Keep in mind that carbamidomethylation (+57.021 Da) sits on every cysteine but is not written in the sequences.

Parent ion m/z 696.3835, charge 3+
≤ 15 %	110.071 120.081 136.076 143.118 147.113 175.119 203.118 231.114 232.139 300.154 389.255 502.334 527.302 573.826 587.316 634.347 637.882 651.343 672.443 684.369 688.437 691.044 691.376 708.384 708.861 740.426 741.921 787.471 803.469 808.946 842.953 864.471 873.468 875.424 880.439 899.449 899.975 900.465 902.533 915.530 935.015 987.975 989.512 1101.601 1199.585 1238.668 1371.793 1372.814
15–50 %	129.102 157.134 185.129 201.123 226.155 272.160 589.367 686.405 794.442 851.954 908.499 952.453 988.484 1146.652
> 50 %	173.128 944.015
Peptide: SIALDSEPKPFVDVSIITR, probability 99%
Formula: C94H155N23O30 | Mass error: -1.1 ppm | Explained intensity: 72% | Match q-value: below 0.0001 | Measured neutral mass: 2086.129 Da | Order taken from the database: S1-I2, S6-E7, P10-F11, I17-T18
Explained peaks:
173.128  a2
944.015  y17++
201.123  b2
1146.652  y10
851.954  y15++
226.155  PK internal
272.160  b3
908.499  y16++
157.134  IA-CO internal
686.405  y12++
794.442  y14++
589.367  y5
185.129  IA internal
120.081  F immonium
803.469  y7
688.437  y6
573.826  y10++
175.119  y1
1371.793  y12
300.154  ALD internal
741.921  y13-H2O++
502.334  y4
842.953  y15-H2O++
389.255  y3
684.369  PKPFVD internal
902.533  y8
935.015  y17-H2O++
637.882  y11++

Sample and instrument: Organism: Scophthalmus maximus. Cleaved with trypsin. The instrument was Q Exactive HF, and the fragmentation method was HCD.